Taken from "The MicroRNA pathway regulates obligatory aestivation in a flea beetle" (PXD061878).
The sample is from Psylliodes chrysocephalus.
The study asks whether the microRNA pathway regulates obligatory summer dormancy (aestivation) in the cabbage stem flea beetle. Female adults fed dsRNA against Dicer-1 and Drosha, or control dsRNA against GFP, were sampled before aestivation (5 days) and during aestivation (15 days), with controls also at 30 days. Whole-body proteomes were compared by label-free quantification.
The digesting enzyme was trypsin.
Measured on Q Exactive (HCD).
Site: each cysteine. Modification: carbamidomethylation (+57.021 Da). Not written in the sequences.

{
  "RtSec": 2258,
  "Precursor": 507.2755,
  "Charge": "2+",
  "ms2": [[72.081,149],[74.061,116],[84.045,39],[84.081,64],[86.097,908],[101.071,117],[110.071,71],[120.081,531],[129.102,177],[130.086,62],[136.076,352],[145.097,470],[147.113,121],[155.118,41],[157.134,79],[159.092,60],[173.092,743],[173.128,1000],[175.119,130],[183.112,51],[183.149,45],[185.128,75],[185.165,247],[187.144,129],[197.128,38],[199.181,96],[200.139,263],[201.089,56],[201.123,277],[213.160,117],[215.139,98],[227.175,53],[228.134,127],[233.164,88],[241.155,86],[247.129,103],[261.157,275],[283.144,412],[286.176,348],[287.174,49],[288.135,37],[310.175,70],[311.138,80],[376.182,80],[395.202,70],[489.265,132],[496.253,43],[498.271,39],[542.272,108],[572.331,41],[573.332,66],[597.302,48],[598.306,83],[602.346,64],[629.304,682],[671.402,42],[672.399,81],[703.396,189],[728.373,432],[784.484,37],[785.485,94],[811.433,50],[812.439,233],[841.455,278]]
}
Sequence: TALVSFGYR
Confidence in the match: confident, 99%
Runners-up: none found
Mods: none; Mass error: +2.2 ppm; Backbone bonds with an ion: 6 of 8; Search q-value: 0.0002; Taxon: Psylliodes chrysocephalus
Marked peaks: 175.12 y1, 395.20 y3, 542.27 y4, 629.30 y5, 728.37 y6, 841.46 y7, 173.09 b2, 286.18 b3, 74.06 a1, 145.10 a2, 498.27 parent-H2O++, 157.13 internal-AL-CO, 185.13 internal-AL, 185.17 internal-LV-CO, 213.16 internal-LV, 72.08 imm. V, 86.10 imm. L/I, 120.08 imm. F, 136.08 imm. Y